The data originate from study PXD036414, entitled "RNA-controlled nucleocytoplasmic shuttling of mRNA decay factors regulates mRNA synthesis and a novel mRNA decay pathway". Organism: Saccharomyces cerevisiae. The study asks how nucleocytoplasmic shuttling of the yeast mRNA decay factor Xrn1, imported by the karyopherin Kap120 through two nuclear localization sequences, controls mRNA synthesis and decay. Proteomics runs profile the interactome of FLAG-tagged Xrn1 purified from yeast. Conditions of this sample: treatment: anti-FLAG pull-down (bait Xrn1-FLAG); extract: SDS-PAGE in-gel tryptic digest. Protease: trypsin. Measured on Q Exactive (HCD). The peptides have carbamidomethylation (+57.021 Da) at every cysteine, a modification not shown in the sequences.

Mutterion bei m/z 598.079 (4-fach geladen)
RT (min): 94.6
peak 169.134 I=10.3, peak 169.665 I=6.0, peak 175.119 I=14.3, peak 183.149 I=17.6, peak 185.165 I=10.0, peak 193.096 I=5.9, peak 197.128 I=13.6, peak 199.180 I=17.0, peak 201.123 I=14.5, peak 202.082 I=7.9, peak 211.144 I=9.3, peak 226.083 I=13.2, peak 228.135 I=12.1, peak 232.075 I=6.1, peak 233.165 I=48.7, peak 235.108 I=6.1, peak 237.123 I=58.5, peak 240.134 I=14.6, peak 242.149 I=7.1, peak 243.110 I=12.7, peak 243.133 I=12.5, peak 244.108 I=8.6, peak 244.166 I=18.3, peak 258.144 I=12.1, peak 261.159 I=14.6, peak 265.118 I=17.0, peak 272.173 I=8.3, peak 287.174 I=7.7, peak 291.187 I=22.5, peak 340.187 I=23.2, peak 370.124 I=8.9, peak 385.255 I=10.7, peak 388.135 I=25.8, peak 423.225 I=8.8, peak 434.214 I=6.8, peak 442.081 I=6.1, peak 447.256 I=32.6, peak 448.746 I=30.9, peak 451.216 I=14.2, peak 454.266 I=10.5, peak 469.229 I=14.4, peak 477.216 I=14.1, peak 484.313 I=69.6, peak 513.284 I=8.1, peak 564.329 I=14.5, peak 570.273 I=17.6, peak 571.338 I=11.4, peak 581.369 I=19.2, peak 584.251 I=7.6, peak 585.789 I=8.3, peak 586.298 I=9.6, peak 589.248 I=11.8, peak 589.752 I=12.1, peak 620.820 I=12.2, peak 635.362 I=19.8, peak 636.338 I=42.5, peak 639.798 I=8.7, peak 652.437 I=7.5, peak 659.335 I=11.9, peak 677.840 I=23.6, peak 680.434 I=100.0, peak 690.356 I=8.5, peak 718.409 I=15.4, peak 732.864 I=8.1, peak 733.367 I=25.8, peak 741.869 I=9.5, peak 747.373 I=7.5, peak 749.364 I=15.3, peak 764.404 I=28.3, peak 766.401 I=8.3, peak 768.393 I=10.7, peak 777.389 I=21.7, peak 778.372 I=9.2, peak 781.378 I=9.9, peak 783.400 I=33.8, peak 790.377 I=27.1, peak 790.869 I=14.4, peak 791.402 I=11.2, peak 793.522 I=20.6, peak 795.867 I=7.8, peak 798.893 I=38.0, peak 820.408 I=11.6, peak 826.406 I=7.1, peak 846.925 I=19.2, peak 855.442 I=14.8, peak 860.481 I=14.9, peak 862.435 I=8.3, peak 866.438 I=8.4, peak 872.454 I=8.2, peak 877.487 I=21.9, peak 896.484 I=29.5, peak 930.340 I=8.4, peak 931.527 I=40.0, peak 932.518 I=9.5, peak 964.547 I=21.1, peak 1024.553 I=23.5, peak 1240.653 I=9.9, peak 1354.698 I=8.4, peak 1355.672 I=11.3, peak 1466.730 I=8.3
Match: KELIPVINQNSEFLEANFRK (0.99)
Explained intensity: 35%
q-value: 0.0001
Taxon: Saccharomyces cerevisiae
Order taken from the database: K1-E2, S11-E12, N17-K20
Fragment assignments: {"240.134": "b2-H2O", "258.144": "b2", "291.187": "b5^2", "484.313": "b4", "564.329": "y4", "581.369": "b5", "620.820": "y10^2", "635.362": "y5", "652.437": "a6", "677.840": "y11^2", "680.434": "b6", "732.864": "y12-H2O^2", "733.367": "y12-NH3^2", "741.869": "y12^2", "747.373": "y6-NH3", "764.404": "y6", "790.377": "y13-NH3^2", "793.522": "b7", "798.893": "y13^2", "846.925": "y14-NH3^2", "855.442": "y14^2", "877.487": "y7", "1024.553": "y8", "1240.653": "y10", "1354.698": "y11"}